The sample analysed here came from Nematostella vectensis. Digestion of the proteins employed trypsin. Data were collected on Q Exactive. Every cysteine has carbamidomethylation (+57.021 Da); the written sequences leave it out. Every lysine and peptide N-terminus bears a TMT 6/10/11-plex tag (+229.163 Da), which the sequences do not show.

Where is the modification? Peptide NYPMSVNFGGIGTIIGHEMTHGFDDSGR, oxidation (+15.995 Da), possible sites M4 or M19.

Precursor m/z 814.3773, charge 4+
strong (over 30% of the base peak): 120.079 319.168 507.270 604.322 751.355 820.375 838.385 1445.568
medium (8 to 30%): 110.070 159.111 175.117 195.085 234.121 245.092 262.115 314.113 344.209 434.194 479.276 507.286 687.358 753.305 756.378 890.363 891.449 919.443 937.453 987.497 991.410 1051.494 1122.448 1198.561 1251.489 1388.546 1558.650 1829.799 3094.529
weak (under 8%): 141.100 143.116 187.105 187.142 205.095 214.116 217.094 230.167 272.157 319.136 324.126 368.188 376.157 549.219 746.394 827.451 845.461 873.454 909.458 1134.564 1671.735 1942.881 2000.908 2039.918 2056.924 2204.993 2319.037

The ion evidence from b4+ at 751.355, b5+ at 838.385 and y13+ at 1445.568 matches a modified M4 and not a modification on M19. Modified at M4: NYPM[Oxidation]SVNFGGIGTIIGHEMTHGFDDSGR.

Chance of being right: 0.99
Fragment ions: 110.070 = Imm-H, 120.079 = Imm-F, 159.111 = internal SV-CO, 175.117 = y1+, 187.105 = internal SV, 195.085 = internal GH, 205.095 = internal FG, 214.116 = internal VN, 230.167 = whole tag, 234.121 = internal NF-CO, 245.092 = internal PM[Oxidation], 262.115 = internal NF, 272.157 = internal IGT, 319.136 = internal NFG, 319.168 = y3+, 324.126 = internal GHE, 344.209 = b1+, 376.157 = internal NFGG, 434.194 = y4+, 479.276 = a2+, 507.270 = b2+, 549.219 = y5+, 604.322 = b3+, 687.358 = b4-CH4SO+, 751.355 = b4+, 753.305 = y7+, 820.375 = b5-H2O+, 838.385 = b5+, 873.454 = b6-CH4SO+, 890.363 = y8+, 909.458 = a6+, 919.443 = b6-H2O+, 937.453 = b6+, 987.497 = b7-CH4SO+, 991.410 = y9+, 1051.494 = b7+, 1122.448 = y10+, 1134.564 = b8-CH4SO+, 1198.561 = b8+, 1251.489 = y11+, 1388.546 = y12+, 1445.568 = y13+, 1558.650 = y14+, 1671.735 = y15+, 1829.799 = y17+, 1942.881 = y18+, 2056.924 = y20+